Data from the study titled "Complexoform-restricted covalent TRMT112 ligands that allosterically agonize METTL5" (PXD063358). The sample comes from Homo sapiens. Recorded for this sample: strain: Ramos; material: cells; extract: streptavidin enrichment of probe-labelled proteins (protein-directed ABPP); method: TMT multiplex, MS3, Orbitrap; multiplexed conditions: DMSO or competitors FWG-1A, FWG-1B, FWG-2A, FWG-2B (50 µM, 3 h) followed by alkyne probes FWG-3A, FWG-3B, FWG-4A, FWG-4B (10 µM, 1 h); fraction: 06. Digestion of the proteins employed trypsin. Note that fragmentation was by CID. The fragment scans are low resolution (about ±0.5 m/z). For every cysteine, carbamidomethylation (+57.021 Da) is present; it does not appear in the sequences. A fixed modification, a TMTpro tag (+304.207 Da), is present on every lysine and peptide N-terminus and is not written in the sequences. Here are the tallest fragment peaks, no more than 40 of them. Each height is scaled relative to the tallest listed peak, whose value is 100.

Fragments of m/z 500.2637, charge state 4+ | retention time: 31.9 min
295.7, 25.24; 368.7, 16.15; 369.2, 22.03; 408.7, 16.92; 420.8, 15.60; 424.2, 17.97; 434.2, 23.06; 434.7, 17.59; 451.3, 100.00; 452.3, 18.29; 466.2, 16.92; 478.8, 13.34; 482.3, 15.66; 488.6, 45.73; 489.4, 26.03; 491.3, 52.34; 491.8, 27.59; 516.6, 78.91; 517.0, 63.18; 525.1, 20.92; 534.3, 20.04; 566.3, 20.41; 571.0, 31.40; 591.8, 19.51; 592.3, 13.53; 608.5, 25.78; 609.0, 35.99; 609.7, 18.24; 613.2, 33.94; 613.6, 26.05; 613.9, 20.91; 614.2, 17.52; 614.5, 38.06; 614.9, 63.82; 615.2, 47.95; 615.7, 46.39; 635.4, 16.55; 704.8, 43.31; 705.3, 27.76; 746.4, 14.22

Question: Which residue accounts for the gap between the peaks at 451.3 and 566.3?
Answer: The distance between the peaks is 115.0, which fits the residue mass of aspartate (D), 115.0.

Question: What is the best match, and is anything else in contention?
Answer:
- ERPEDRPTFDYLR: 0.99

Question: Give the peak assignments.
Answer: 451.3 (y3) | 517.0 (b10³⁺) | 704.8 (y11²⁺) | 609.0 (b12³⁺) | 295.7 (b2²⁺) | 434.2 (b1) | 566.3 (y4) | 534.3 (y8²⁺) | 591.8 (y9²⁺) | 452.3 (y3+i) | 408.7 (b4²⁺) | 466.2 (b5²⁺)

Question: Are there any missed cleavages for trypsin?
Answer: No.

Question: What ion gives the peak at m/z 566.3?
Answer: m/z 566.3 is labelled y4, which refers to the last 4 residues (DYLR), charge 1+.

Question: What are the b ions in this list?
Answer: b1, b2, b4, b5, b10 and b12.